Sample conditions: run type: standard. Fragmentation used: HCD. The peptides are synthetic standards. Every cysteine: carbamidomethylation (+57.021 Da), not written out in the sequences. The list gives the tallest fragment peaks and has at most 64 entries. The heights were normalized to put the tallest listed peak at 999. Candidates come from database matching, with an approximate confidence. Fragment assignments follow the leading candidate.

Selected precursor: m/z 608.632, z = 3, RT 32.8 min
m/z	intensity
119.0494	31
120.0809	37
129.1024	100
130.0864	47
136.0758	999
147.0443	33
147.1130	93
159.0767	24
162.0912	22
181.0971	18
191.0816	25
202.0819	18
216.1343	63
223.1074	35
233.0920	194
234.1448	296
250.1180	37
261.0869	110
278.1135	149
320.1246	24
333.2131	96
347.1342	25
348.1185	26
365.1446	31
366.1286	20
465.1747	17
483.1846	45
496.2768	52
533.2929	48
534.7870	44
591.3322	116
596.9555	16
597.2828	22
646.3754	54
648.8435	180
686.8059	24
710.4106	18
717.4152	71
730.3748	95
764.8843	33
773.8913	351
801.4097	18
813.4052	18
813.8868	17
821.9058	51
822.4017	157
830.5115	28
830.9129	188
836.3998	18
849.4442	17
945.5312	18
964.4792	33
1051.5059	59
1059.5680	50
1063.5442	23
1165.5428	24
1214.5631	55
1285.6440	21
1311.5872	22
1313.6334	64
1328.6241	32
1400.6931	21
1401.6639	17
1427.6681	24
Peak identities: {"147.1130": "y(1) +K", "234.1448": "y(2) +S", "333.2131": "y(3) +V", "496.2768": "y(4) +Y", "710.4106": "y(6) +TL", "534.7870": "y(9) 2+ +SRD", "591.3322": "y(10) 2+ +I", "648.8435": "y(11) 2+ +D", "730.3748": "y(12) 2+ +Y", "773.8913": "y(13) 2+ +S", "830.9129": "y(14) 2+ +N", "278.1135": "b(2) +YN", "365.1446": "b(3) +S", "1328.6241": "b(11)", "129.1024": "y(1)-H2O", "130.0864": "y(1)-NH3", "216.1343": "y(2)-H2O", "764.8843": "y(13)-H2O 2+", "821.9058": "y(14)-H2O 2+", "822.4017": "y(14)-NH3 2+", "261.0869": "b(2)-NH3", "347.1342": "b(3)-H2O", "348.1185": "b(3)-NH3", "1311.5872": "b(11)-NH3", "250.1180": "a(2)", "202.0819": "int(NS)", "366.1286": "int(SYD)", "136.0758": "Imm-Y"}
Peptide: YNSYDISRDTLYVSK, 99%
PTMs: none
Intensity explained: 73%
Backbone bonds with an ion: 11 of 14
Neutral mass: 1822.874 Da
Residues the ladder does not order: S7-D9, T10-L11